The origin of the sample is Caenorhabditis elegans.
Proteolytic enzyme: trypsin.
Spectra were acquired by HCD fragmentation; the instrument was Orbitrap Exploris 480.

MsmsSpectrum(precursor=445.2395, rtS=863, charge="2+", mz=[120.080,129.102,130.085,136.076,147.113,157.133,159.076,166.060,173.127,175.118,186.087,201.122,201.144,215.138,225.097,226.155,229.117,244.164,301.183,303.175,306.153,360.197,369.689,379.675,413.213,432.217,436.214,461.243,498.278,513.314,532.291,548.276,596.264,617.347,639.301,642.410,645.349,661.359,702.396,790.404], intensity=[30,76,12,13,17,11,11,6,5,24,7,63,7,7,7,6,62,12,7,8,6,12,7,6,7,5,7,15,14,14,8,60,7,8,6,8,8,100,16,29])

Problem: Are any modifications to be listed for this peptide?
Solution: No reportable modification.

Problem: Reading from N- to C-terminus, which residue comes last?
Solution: Residue: arginine (R).

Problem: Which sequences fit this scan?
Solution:
1. VELSTGQR, 0.99

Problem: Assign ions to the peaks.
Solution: y6 = 661.36, a2 = 201.12, b2 = 229.12, y5 = 548.28, y7 = 790.40, y1 = 175.12, y4 = 461.24, y3 = 360.20, internal TG = 159.08, y2 = 303.18, internal GQ = 186.09

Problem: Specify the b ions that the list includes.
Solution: b2.

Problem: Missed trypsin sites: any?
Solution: Missed cleavages: none.

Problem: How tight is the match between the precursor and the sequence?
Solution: Using the theoretical m/z of 445.2405, one obtains an error of -2.3 ppm.